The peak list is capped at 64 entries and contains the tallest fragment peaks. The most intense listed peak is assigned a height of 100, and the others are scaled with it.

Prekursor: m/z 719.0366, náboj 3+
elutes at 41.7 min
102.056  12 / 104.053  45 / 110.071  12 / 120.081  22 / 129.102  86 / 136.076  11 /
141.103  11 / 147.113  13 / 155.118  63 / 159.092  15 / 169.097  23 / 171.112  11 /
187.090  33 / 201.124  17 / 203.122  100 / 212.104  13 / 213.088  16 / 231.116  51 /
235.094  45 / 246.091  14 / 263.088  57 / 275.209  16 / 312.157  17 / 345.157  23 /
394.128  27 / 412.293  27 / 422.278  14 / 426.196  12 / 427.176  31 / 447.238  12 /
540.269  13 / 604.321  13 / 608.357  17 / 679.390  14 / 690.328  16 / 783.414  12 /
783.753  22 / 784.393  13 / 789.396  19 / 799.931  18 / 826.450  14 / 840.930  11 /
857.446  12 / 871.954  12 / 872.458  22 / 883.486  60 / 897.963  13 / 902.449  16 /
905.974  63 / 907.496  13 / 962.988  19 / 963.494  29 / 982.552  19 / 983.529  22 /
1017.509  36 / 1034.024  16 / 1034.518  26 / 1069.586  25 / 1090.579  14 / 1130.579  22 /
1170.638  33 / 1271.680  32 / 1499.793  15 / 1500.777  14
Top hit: VMNPDVDLTTSVGFAWFKK 99%
Elemental formula: C100H151N23O28S
Protein match: Histidyl-tRNA synthetase (Celly_0307, F0RHN3)
Taxon: Cellulophaga lytica
Measured neutral mass: 2154.088 Da
Order taken from the database: V1-M2, D7-L8, G13-F14
Fragment annotation:
102.056  12 unknown / 104.053  45 Imm-M / 110.071  12 unknown / 120.081  22 Imm-F / 129.102  86 y1-H2O / 136.076  11 unknown /
141.103  11 unknown / 147.113  13 y1 / 155.118  63 unknown / 159.092  15 Imm-W / 169.097  23 unknown / 171.112  11 unknown /
187.090  33 unknown / 201.124  17 unknown / 203.122  100 a2 / 212.104  13 int. NP / 213.088  16 int. PD / 231.116  51 b2 /
235.094  45 unknown / 246.091  14 int. MN / 263.088  57 unknown / 275.209  16 y2 / 312.157  17 int. PDV / 345.157  23 b3 /
394.128  27 unknown / 412.293  27 unknown / 422.278  14 y3 / 426.196  12 int. NPDV / 427.176  31 unknown / 447.238  12 unknown /
540.269  13 int. PDVDL / 604.321  13 y16+++ / 608.357  17 y4 / 679.390  14 y5 / 690.328  16 unknown / 783.414  12 unknown /
783.753  22 unknown / 784.393  13 unknown / 789.396  19 unknown / 799.931  18 y14++ / 826.450  14 unknown / 840.930  11 unknown /
857.446  12 y15++ / 871.954  12 unknown / 872.458  22 unknown / 883.486  60 y7 / 897.963  13 unknown / 902.449  16 unknown /
905.974  63 y16++ / 907.496  13 unknown / 962.988  19 y17++ / 963.494  29 y17++ isotope / 982.552  19 y8 / 983.529  22 unknown /
1017.509  36 unknown / 1034.024  16 unknown / 1034.518  26 unknown / 1069.586  25 y9 / 1090.579  14 unknown / 1130.579  22 unknown /
1170.638  33 y10 / 1271.680  32 y11 / 1499.793  15 y13 / 1500.777  14 unknown

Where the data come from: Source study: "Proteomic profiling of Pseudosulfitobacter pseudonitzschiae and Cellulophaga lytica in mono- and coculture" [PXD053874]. The study covers Cellulophaga lytica and Pseudosulfitobacter pseudonitzschiae. The protein sample was treated with trypsin for digestion. Instrument used: Orbitrap Exploris 480. Fragmentation used: HCD.